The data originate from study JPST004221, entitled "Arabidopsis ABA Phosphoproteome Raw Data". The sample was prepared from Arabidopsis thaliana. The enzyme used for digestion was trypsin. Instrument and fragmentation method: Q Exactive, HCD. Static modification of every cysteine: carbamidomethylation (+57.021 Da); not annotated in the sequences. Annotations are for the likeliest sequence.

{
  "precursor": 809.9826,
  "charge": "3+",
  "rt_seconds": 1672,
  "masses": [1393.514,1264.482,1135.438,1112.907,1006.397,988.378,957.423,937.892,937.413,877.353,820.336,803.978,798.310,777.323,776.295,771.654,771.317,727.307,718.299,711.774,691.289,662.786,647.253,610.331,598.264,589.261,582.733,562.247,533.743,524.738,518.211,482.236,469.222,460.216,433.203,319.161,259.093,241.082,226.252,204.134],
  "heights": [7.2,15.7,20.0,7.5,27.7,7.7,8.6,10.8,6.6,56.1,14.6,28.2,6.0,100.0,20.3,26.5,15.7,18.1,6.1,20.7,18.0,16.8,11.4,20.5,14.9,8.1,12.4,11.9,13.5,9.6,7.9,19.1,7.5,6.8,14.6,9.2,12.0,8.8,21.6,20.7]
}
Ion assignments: 204.134 is y(2)+ | 241.082 is int EE-H2O | 259.093 is int EE | 319.161 is y(3)+ | 433.203 is y(4)+ | 469.222 is b(8)-H3PO4++ | 482.236 is b(4)+ | 518.211 is b(8)++ | 533.743 is b(9)-H3PO4++ | 562.247 is y(5)+ | 582.733 is b(9)++ | 598.264 is b(10)-H3PO4++ | 610.331 is b(5)+ | 647.253 is b(10)++ | 662.786 is b(11)-H3PO4++ | 691.289 is y(6)+ | 711.774 is b(11)++ | 727.307 is b(12)-H3PO4++ | 776.295 is b(12)++ | 777.323 is b(6)+ | 803.978 is p-H2O+++ | 820.336 is y(7)+ | 877.353 is y(8)+ | 988.378 is y(9)-H2O+ | 1006.397 is y(9)+ | 1112.907 is b(18)++ | 1135.438 is y(10)+ | 1264.482 is y(11)+ | 1393.514 is y(12)+
Putative IDs:
1. [Gln->pyro-Glu]-QRVDKS[Phospho]EEEEEEGEEENDGK [firm]
Modified residues: cyclisation to pyroglutamate on the N-terminus and phosphorylation on S6 | Calculated mass: 2426.9235 Da | Matched intensity: 82% | Measured neutral mass: 2426.926 Da | Order not fixed by the main ion series: Q1-D4, G19-K20